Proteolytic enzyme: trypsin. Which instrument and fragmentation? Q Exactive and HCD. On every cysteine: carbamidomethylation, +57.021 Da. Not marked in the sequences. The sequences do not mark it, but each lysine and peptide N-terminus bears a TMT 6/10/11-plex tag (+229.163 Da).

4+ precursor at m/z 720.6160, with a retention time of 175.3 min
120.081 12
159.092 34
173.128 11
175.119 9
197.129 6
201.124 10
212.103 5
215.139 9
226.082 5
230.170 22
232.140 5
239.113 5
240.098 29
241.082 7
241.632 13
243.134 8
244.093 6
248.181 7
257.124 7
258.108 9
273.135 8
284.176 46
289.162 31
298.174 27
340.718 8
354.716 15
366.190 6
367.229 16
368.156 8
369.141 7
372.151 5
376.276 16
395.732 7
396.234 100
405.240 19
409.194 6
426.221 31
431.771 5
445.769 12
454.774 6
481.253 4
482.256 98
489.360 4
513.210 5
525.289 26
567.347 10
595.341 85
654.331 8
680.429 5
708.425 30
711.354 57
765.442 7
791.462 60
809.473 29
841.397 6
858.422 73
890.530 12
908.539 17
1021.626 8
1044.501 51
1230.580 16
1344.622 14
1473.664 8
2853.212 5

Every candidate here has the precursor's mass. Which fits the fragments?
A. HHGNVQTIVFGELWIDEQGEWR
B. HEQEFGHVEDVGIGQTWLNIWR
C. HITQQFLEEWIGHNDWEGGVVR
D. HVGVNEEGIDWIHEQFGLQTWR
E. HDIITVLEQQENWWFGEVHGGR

(E)
How many b and y ions match? 2 for A, 2 for B, 3 for C, 3 for D and 24 for E.

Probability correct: 99%
Peaks accounted for:
ion	m/z
y1 +R	175.119
y2 +G	232.140
y3 +G	289.162
y4 +H	426.221
y5 +V	525.289
y6 +E	654.331
y7 +G	711.354
y8 +F	858.422
y9 +W	1044.501
y10 +W	1230.580
y11 +N	1344.622
y12 +E	1473.664
b1 +H	367.229
b2 +D	482.256
b2++	241.632
b3 +I	595.341
b3++	298.174
b4 +I	708.425
b4++	354.716
b5 +T	809.473
b5++	405.240
b6 +V	908.539
b6++	454.774
b7 +L	1021.626
y4-NH3	409.194
y8-NH3	841.397
b5-H2O	791.462
b5-H2O++	396.234
b6-H2O	890.530
b6-H2O++	445.769
a3	567.347
a4	680.429
internal TV-CO	173.128
internal IT-H2O	197.129
internal TV	201.124
internal IT	215.139
internal EN-H2O	226.082
internal EQ-H2O	240.098
internal LE	243.134
internal EN	244.093
internal QQ	257.124
internal EQ	258.108
internal QEN	372.151
imm F	120.081
imm W	159.092
intact tag	230.170